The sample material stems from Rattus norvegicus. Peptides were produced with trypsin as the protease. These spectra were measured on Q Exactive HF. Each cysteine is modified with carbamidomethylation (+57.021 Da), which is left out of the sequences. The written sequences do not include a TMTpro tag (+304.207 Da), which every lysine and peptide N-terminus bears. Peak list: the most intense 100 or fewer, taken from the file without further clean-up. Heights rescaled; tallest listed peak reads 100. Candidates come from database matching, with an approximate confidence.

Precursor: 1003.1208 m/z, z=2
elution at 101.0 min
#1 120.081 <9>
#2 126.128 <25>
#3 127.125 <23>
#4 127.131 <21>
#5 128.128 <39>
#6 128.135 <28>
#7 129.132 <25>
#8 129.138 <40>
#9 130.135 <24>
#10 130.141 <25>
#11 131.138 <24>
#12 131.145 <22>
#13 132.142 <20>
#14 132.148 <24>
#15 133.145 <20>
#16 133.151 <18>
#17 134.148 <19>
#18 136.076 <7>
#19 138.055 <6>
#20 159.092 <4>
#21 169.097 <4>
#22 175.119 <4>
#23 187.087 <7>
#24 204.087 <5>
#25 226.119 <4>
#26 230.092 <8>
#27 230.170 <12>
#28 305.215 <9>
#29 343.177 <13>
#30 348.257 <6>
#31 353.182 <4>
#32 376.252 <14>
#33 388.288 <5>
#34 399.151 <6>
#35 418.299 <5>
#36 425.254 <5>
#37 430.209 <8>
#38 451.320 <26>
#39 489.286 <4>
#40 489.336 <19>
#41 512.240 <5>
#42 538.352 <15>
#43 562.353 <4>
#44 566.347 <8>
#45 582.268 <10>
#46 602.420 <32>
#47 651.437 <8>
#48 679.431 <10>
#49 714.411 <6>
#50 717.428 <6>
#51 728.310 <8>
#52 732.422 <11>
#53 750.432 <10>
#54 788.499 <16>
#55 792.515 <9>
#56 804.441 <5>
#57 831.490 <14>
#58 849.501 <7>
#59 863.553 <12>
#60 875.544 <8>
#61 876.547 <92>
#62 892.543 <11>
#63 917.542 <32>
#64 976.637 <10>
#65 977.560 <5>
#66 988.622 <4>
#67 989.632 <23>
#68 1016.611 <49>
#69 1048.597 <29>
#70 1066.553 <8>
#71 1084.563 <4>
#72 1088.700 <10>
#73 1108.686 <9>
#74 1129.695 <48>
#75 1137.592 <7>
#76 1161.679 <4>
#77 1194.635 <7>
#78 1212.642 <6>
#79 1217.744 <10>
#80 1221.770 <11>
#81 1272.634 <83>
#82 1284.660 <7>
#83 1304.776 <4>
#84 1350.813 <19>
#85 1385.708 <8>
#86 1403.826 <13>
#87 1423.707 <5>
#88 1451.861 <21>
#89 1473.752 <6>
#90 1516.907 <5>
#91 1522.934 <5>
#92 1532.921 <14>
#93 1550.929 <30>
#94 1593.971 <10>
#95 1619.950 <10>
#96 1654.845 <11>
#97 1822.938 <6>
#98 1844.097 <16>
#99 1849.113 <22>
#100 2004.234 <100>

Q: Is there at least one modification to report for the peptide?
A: Negative.

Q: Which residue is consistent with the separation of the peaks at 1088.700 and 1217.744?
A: They sit 129.044 apart, and that matches glutamate (E) (residue mass 129.043).

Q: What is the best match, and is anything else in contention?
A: ALLWEVLPQLSK
Probability correct: 99%

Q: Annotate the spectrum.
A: [(126.128, "reporter"), (127.125, "reporter"), (127.131, "reporter"), (128.128, "reporter"), (128.135, "reporter"), (129.132, "reporter"), (129.138, "reporter"), (130.135, "reporter"), (130.141, "reporter"), (131.138, "reporter"), (131.145, "reporter"), (132.142, "reporter"), (132.148, "reporter"), (133.145, "reporter"), (133.151, "reporter"), (134.148, "reporter"), (159.092, "immonium W"), (305.215, "cleaved tag"), (348.257, "a1"), (376.252, "b1"), (451.320, "y1"), (489.336, "b2"), (538.352, "y2"), (602.420, "b3"), (651.437, "y3"), (788.499, "b4"), (876.547, "y5"), (917.542, "b5"), (989.632, "y6"), (1016.611, "b6"), (1088.700, "y7"), (1129.695, "b7"), (1217.744, "y8"), (1403.826, "y9"), (1516.907, "y10")]

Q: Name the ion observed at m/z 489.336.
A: m/z 489.336 is b2: the first 2 residues (AL), charge 1+.

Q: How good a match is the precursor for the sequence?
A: The calculated m/z equals 1003.1207; accordingly, the error equals +0.1 ppm.

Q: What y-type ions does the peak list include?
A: y1, y2, y3, y5, y6, y7, y8, y9 and y10.

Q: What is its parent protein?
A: Ras/Rap GTPase-activating protein SynGAP (Syngap1, Q9QUH6), residues 694 to 705.